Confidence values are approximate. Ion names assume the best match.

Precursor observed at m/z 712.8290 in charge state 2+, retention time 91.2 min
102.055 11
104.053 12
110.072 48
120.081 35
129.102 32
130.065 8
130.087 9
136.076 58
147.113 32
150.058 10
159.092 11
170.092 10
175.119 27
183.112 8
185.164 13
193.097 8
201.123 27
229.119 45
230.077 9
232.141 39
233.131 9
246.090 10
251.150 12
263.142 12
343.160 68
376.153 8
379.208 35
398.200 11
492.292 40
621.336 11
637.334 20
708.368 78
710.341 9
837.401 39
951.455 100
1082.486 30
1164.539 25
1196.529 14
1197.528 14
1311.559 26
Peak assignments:
175.119,y1
232.141,y2
379.208,y3
492.292,y4
621.336,y5
708.368,y6
837.401,y7
951.455,y8
1082.486,y9
1196.529,y10
1311.559,y11
229.119,b2
343.160,b3
201.123,a2
230.077,int(DN)
246.090,int(NM)
102.055,imm. E
104.053,imm. M
120.081,imm. F
1197.528,y10 M+1
Possible peptides:
1) IDNMNESELFGR | 99%
Formula: C59H93N17O22S; Theoretical neutral mass: 1423.6402 Da; Taxon: Homo sapiens; Precursor neutral mass: 1423.643 Da

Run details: Taxon: Homo sapiens. Sample details: material: peripheral blood mononuclear cell nuclear extract; treatment: none (nuclear proteome); extract: nuclear extract, FASP digest; method: label-free, SAX fractionation; fraction: SAX pH 4. Fragmentation | HCD.